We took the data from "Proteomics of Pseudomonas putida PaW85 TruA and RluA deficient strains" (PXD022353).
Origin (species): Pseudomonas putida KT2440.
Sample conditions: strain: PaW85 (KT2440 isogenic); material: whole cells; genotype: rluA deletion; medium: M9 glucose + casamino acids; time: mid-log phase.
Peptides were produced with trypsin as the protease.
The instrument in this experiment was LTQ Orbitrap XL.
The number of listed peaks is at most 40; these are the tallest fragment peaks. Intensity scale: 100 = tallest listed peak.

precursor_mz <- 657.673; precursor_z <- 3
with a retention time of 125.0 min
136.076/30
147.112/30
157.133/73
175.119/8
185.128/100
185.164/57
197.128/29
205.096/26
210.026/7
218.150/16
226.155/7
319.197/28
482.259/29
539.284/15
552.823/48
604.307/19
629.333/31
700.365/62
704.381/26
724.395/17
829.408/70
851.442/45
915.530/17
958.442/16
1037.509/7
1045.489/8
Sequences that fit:
1. LAAEKLAAGTSEEAFYTAK, probability 99%
Modifications: none
Formula: C88H139N21O30
Matched intensity: 60%
Bonds covered: 10 of 18
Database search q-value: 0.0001
From protein: 3-methylmercaptopropionyl-CoA dehydrogenase (PP_0368, Q88QW6)
Protein's organism: Pseudomonas putida
Order not fixed by the main ion series: L1-A2, A3-T10
Assignments: 136.08 [Y immonium] | 147.11 [y1] | 157.13 [a2] | 185.13 [b2] | 218.15 [y2] | 319.20 [y3] | 482.26 [y4] | 629.33 [y5] | 700.37 [y6] | 829.41 [y7] | 958.44 [y8] | 1045.49 [y9]